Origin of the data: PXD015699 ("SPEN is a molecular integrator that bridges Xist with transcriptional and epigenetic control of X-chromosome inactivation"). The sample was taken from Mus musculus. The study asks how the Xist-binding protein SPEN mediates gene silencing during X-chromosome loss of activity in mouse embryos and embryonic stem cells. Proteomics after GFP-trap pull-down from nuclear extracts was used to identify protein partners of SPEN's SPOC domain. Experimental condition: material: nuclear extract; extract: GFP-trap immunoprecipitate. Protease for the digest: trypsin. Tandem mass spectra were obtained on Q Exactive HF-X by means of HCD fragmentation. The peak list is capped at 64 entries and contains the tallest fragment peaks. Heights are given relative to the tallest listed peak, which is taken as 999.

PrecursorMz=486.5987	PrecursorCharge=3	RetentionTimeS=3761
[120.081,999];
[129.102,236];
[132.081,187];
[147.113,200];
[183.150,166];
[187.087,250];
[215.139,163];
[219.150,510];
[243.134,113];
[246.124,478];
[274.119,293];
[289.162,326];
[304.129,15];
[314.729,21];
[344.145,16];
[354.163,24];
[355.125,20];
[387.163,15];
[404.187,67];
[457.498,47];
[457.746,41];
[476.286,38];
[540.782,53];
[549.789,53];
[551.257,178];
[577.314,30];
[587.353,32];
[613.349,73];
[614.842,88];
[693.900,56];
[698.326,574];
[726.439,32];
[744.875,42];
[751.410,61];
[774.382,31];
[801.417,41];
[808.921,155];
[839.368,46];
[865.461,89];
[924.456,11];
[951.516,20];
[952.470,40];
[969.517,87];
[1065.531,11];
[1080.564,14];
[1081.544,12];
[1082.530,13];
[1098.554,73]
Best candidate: FVIEENLHCIIK
Probability correct: 99%
Calculated mass: 1456.7748 Da | Explained intensity: 39% | Backbone bonds with an ion: 6 of 11 | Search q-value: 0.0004 | Order not fixed by the main ion series: F1-I3, E5-N6, C9-I11
Peak labels: y1 at 147.113 | y4 at 476.286 | y5 at 613.349 | y6 at 726.439 | y8 at 969.517 | y9 at 1098.554 | y9(2+) at 549.789 | y1-18 at 129.102 | y8-18 at 951.516 | y9-18 at 1080.564 | y9-17 at 1081.544 | y9-18(2+) at 540.782 | a2 at 219.150 | imm F at 120.081